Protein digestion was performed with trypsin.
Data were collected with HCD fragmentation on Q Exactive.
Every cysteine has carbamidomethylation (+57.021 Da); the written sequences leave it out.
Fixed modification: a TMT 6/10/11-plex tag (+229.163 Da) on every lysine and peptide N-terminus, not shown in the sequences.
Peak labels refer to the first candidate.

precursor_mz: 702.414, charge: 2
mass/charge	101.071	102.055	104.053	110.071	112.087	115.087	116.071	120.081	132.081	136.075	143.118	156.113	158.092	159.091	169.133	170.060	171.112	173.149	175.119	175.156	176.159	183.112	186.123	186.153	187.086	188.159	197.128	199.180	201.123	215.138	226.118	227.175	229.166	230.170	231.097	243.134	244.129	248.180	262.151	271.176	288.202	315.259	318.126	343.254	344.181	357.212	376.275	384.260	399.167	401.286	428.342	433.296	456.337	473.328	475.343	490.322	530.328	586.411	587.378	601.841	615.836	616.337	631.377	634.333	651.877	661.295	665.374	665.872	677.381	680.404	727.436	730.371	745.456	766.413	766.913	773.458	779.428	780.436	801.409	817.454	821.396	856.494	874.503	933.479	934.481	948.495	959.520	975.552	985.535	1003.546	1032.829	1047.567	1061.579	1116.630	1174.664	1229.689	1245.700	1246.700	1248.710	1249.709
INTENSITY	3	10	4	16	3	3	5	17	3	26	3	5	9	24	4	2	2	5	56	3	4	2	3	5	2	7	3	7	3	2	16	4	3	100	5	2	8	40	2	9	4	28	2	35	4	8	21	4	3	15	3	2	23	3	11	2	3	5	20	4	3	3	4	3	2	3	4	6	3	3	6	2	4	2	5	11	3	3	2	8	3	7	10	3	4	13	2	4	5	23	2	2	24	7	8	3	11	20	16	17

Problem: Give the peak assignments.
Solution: 175.12 is y1, 288.20 is y2, 401.29 is y3, 530.33 is y4, 631.38 is y5, 817.45 is y6, 948.50 is y7, 1061.58 is y8, 343.25 is b1, 456.34 is b2, 587.38 is b3, 773.46 is b4, 874.50 is b5, 1003.55 is b6, 1116.63 is b7, 158.09 is y1-NH3, 271.18 is y2-NH3, 384.26 is y3-NH3, 856.49 is b5-H2O, 985.54 is b6-H2O, 315.26 is a1, 428.34 is a2, 975.55 is a6, 344.18 is internal-TEL, 102.06 is immonium E, 104.05 is immonium M, 112.09 is immonium R-NH3, 159.09 is immonium W, 230.17 is whole tag

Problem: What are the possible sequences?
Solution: ILMWTELIR
Confidence: very high
Alternative assignments: none found

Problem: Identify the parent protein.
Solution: NADH dehydrogenase [ubiquinone] iron-sulfur protein 8, mitochondrial (Ndufs8, Q8K3J1), residues 60 to 68.

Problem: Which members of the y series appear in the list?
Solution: y1, y2, y3, y4, y5, y6, y7 and y8.

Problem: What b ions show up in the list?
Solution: b1, b2, b3, b4, b5, b6 and b7.

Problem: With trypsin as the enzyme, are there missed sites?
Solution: None were missed.